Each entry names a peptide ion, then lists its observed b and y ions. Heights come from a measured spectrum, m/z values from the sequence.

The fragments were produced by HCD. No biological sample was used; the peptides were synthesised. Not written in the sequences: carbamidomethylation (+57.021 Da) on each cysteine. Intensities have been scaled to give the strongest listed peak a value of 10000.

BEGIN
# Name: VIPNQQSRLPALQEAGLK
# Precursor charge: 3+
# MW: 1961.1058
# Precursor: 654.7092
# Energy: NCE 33
# m/e | abundance | assignment
147.113 | 1100 | y1
213.160 | 1400 | b2
260.197 | 400 | y2
317.218 | 800 | y3
388.255 | 1100 | y4
463.769 | 300 | y9++
517.298 | 500 | y5
641.878 | 800 | y12++
645.357 | 700 | y6
705.907 | 1200 | y13++
758.441 | 500 | y7
769.936 | 1899 | y14++
826.958 | 3501 | y15++
829.478 | 400 | y8
875.484 | 10000 | y16++
926.531 | 900 | y9
END

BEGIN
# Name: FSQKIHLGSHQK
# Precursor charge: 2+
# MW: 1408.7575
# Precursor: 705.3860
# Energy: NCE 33
# m/e | abundance | assignment
147.113 | 952 | y1
235.108 | 952 | b2
275.171 | 2380 | y2
363.166 | 1428 | b3
412.230 | 1428 | y3
491.261 | 1904 | b4
499.262 | 952 | y4
524.307 | 1428 | y9++
556.284 | 4761 | y5
568.304 | 1904 | b10++
588.336 | 1428 | y10++
604.345 | 4761 | b5
631.852 | 3333 | y11++
632.333 | 5239 | b11++
669.368 | 4285 | y6
741.404 | 1904 | b6
806.427 | 10000 | y7
854.488 | 2380 | b7
919.511 | 6191 | y8
998.542 | 952 | b9
1047.606 | 2380 | y9
1135.601 | 1428 | b10
END

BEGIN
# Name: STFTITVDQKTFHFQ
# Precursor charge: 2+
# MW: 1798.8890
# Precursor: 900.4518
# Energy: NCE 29
# m/e | abundance | assignment
147.076 | 1200 | y1
189.087 | 1400 | b2
294.145 | 500 | y2
336.155 | 1000 | b3
431.204 | 2400 | y3
437.203 | 5298 | b4
550.287 | 1000 | b5
578.272 | 800 | y4
625.812 | 1100 | y10++
651.335 | 1000 | b6
679.320 | 1700 | y5
682.354 | 400 | y11++
732.878 | 1801 | y12++
753.883 | 3101 | b13++
806.412 | 2000 | y13++
807.415 | 1200 | y6
827.417 | 1500 | b14++
856.936 | 400 | y14++
935.473 | 2200 | y7
1050.500 | 4800 | y8
1149.569 | 3601 | y9
1222.631 | 600 | b11
1250.616 | 10000 | y10
1363.700 | 2500 | y11
1369.700 | 1400 | b12
1464.748 | 1500 | y12
1506.759 | 400 | b13
END

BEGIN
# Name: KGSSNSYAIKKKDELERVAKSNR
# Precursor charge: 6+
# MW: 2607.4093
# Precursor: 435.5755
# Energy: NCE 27
# m/e | abundance | assignment
137.081 | 800 | b3++
175.119 | 1500 | y1
186.124 | 700 | b2
188.601 | 200 | y3++
237.619 | 200 | b5++
273.156 | 700 | b3
277.503 | 300 | y7+++
281.135 | 400 | b6++
289.162 | 800 | y2
337.701 | 100 | y6++
358.212 | 500 | y9+++
360.188 | 2200 | b4
376.194 | 1000 | y3
401.226 | 500 | y10+++
415.751 | 600 | y7++
439.569 | 1300 | y11+++
474.231 | 3000 | b5
480.273 | 1400 | y8++
482.267 | 2100 | y12+++
524.965 | 3999 | y13+++
536.815 | 1600 | y9++
561.263 | 3601 | b6
567.664 | 10000 | y14+++
575.326 | 400 | y5
601.336 | 2200 | y10++
605.358 | 3501 | y15+++
629.037 | 5298 | y16+++
658.849 | 2200 | y11++
683.392 | 500 | y17+++
722.897 | 1801 | y12++
786.944 | 1300 | y13++
850.992 | 300 | y14++
END

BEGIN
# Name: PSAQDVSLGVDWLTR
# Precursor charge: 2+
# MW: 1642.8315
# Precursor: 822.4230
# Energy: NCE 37
# m/e | abundance | assignment
175.119 | 2000 | y1
185.092 | 3000 | b2
256.129 | 1899 | b3
276.167 | 900 | y2
384.188 | 2200 | b4
389.251 | 800 | y3
499.215 | 3999 | b5
575.330 | 10000 | y4
598.283 | 400 | b6
690.357 | 1400 | y5
789.425 | 800 | y6
846.447 | 5801 | y7
959.531 | 3101 | y8
1046.563 | 9502 | y9
1145.631 | 4500 | y10
1260.658 | 4600 | y11
1388.717 | 1300 | y12
1459.754 | 1300 | y13
1546.786 | 1500 | y14
END